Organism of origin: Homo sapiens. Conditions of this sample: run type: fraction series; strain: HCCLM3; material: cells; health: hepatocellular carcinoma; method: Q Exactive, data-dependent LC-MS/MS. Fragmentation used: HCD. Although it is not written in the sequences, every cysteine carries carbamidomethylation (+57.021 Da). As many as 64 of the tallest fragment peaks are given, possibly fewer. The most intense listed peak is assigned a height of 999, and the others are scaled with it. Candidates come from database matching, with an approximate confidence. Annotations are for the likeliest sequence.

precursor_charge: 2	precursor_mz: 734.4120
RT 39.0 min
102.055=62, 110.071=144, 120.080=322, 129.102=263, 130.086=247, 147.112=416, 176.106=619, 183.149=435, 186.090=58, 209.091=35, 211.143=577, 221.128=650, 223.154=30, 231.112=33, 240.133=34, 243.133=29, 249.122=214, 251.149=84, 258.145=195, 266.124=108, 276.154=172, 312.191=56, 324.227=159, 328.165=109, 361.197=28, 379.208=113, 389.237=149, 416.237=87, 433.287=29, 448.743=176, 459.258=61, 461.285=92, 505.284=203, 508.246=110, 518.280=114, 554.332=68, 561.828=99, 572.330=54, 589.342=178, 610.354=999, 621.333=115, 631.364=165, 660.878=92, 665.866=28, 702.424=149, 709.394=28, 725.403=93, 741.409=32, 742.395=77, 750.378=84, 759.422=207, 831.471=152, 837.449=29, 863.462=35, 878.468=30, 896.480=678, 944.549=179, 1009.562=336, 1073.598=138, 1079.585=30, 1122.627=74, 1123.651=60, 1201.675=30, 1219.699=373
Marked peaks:
ion	m/z
y10²⁺	610.354
y7	896.480
a2	221.128
int. PL	211.143
int. PL-CO	183.149
y1	147.112
y10	1219.699
y8	1009.562
imm(F)	120.080
y1-H2O	129.102
y1-NH3	130.086
b2	249.122
y6	759.422
y8²⁺	505.284
y2-H2O	258.145
int. PLLHQ	589.342
y7²⁺	448.743
y2	276.154
y5	631.364
int. PLL	324.227
y3	389.237
int. PLLHQI	702.424
imm(H)	110.071
y4	518.280
int. LHQ	379.208
int. HQIE	508.246
b3-H2O	328.165
int. HQ	266.124
y9²⁺	561.828
precursor-H2O²⁺	725.403
y11²⁺	660.878
int. PLLH	461.285
int. LH	251.149
y6-NH3	742.395
b5-H2O	554.332
imm(E)	102.055
b4	459.258
int. TPL	312.191
b2-H2O	231.112
y6-H2O	741.409
b9	1079.585
y7-H2O	878.468
int. LH-CO	223.154
int. IE	243.133
b6	709.394
Candidates, best first:
1. FTPLLHQIELEK: 99%
Chemical formula: C69H110N16O19
Matched intensity: 83%
Source protein: Glucose-6-phosphate 1-dehydrogenase (G6PD, P11413)
Residues: 465-476
Order not shown by the fragments: none